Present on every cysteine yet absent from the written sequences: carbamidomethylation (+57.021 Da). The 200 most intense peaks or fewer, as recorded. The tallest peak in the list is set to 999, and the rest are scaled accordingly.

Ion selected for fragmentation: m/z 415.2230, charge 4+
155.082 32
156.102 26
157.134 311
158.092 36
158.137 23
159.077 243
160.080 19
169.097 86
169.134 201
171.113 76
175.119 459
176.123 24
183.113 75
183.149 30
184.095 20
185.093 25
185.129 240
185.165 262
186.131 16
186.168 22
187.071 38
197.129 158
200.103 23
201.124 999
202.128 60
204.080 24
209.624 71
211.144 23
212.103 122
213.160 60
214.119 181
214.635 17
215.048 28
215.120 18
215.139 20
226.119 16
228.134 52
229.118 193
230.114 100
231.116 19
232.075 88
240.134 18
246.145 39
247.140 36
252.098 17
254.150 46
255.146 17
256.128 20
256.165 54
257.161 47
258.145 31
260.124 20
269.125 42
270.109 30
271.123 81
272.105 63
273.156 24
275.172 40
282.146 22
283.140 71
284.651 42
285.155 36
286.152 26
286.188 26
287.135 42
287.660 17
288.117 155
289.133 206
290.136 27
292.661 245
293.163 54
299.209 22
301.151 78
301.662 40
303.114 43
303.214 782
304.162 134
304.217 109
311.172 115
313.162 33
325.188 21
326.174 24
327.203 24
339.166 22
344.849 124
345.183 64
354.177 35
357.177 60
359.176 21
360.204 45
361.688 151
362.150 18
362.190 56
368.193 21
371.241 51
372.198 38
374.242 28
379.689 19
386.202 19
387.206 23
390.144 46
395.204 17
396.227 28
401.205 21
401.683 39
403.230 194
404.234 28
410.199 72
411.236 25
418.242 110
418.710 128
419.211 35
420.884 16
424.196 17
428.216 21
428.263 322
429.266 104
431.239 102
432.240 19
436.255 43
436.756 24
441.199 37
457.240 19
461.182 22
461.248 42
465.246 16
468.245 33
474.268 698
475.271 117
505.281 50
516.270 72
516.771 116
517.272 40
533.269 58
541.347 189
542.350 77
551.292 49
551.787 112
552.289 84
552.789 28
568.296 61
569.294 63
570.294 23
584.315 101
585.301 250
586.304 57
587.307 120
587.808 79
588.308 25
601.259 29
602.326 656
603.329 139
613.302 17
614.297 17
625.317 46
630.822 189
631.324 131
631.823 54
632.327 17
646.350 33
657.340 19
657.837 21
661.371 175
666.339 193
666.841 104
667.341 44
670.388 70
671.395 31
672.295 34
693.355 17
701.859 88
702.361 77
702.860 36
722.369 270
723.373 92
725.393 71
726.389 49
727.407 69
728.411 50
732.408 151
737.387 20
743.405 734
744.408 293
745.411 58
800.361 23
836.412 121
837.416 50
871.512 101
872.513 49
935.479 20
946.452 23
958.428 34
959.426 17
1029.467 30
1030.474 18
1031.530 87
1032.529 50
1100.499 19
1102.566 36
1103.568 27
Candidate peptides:
1. LAAAASAACKPIDDKR (near certain)
Modifications: only the fixed ones; Formula: C69H120N22O23S; Calculated monoisotopic mass: 1656.8617 Da; Mass error: +0.7 ppm; Matched intensity: 36%; Bonds covered: 14 of 15; Protein: Xanthine dehydrogenase family protein, medium subunit (SPOA0412, Q5LKG9); Observed mass: 1656.863 Da
Fragment matches: 175.119 y1 +R, 303.214 y2 +K, 418.242 y3 +D, 209.624 y3++, 533.269 y4 +D, 646.350 y5 +I, 743.405 y6 +P, 436.255 y7++ +K, 1031.530 y8 +C, 516.270 y8++, 1102.566 y9 +A, 551.787 y9++, 368.193 y9+++, 587.307 y10++ +A, 630.822 y11++ +S, 420.884 y11+++, 666.339 y12++ +A, 701.859 y13++ +A, 468.245 y13+++, 185.129 b2 +LA, 256.165 b3 +A, 327.203 b4 +A, 158.092 y1-NH3, 286.188 y2-NH3, 725.393 y6-H2O, 657.340 y12-H2O++, 157.134 a2, 299.209 a4, 212.103 internal AAS-H2O, 214.119 internal AAA, 230.114 internal AAS, 285.155 internal AAAA, 301.151 internal AAAS, 303.114 internal AAC, 390.144 internal SAAC, 441.199 internal PIDD, 569.294 internal PIDDK, 158.137 a2 isotope, 176.123 y1 isotope, 186.131 b2 isotope, 215.120 internal AAA isotope, 231.116 internal AAS isotope, 304.217 y2 isotope, 436.756 y7++ isotope, 552.289 y9++ isotope, 552.789 y9++ 2nd isotope, 570.294 internal PIDDK isotope, 587.808 y10++ isotope, 588.308 y10++ 2nd isotope, 631.324 y11++ isotope, 631.823 y11++ 2nd isotope, 632.327 y11++ 3rd isotope, 657.837 y12-H2O++ isotope, 666.841 y12++ isotope, 667.341 y12++ 2nd isotope, 702.361 y13++ isotope, 702.860 y13++ 2nd isotope, 744.408 y6 isotope, 745.411 y6 2nd isotope, 1032.529 y8 isotope, 1103.568 y9 isotope
Another precursor seems to contribute: DLQAVER [z=2] - 229.118 b2, 304.162 y2, 357.177 b3, 403.230 y3, 428.216 b4, 474.268 y4, 602.326 y5

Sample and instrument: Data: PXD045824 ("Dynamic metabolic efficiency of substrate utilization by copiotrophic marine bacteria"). The study's record names Alteromonas macleodii and Ruegeria pomeroyi DSS-3. Recorded for this sample: strain: DSS-3; material: cells; medium: acetate. Proteins were subjected to digestion with trypsin. The peptides were measured on Orbitrap Fusion.